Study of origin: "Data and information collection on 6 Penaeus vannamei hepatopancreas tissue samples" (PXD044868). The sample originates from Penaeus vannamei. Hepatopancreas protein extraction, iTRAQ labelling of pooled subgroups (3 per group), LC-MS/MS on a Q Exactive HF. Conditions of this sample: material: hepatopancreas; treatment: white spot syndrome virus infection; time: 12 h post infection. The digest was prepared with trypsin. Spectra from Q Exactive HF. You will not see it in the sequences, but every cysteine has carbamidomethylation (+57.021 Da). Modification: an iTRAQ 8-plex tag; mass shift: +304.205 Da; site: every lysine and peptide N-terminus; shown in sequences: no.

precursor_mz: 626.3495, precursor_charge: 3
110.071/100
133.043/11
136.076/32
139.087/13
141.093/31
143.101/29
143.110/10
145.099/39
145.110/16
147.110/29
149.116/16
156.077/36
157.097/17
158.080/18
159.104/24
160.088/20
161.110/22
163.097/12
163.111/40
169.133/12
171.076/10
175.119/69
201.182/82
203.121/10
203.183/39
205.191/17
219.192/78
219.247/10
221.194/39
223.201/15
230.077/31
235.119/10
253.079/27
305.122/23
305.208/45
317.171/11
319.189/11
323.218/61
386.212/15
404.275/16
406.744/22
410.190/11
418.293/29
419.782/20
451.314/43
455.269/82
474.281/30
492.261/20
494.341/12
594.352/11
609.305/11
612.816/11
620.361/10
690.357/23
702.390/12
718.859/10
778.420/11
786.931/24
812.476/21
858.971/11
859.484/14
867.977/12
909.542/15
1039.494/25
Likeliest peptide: TKPHDTDWLR (high, 90%)
Modified residues: only the fixed ones
Molecular formula: C70[13C]14H133N23[15N]2O23
Calculated monoisotopic mass: 1876.0417 Da
Intensity explained: 18%
Taxon: Penaeus vannamei
Precursor neutral mass: 1876.027 Da
Ions assigned:
110.071/100 "imm(H)"
133.043/11 "n/a"
136.076/32 "n/a"
139.087/13 "n/a"
141.093/31 "n/a"
143.101/29 "n/a"
143.110/10 "n/a"
145.099/39 "n/a"
145.110/16 "n/a"
147.110/29 "n/a"
149.116/16 "n/a"
156.077/36 "n/a"
157.097/17 "n/a"
158.080/18 "n/a"
159.104/24 "n/a"
160.088/20 "n/a"
161.110/22 "n/a"
163.097/12 "n/a"
163.111/40 "n/a"
169.133/12 "n/a"
171.076/10 "n/a"
175.119/69 "y1"
201.182/82 "n/a"
203.121/10 "n/a"
203.183/39 "n/a"
205.191/17 "n/a"
219.192/78 "n/a"
219.247/10 "n/a"
221.194/39 "n/a"
223.201/15 "n/a"
230.077/31 "n/a"
235.119/10 "n/a"
253.079/27 "n/a"
305.122/23 "n/a"
305.208/45 "n/a"
317.171/11 "n/a"
319.189/11 "n/a"
323.218/61 "n/a"
386.212/15 "n/a"
404.275/16 "n/a"
406.744/22 "n/a"
410.190/11 "n/a"
418.293/29 "n/a"
419.782/20 "b2++"
451.314/43 "n/a"
455.269/82 "n/a"
474.281/30 "y3"
492.261/20 "n/a"
494.341/12 "n/a"
594.352/11 "b5++"
609.305/11 "n/a"
612.816/11 "n/a"
620.361/10 "n/a"
690.357/23 "y5"
702.390/12 "b7++"
718.859/10 "n/a"
778.420/11 "n/a"
786.931/24 "n/a"
812.476/21 "n/a"
858.971/11 "n/a"
859.484/14 "n/a"
867.977/12 "n/a"
909.542/15 "n/a"
1039.494/25 "y8"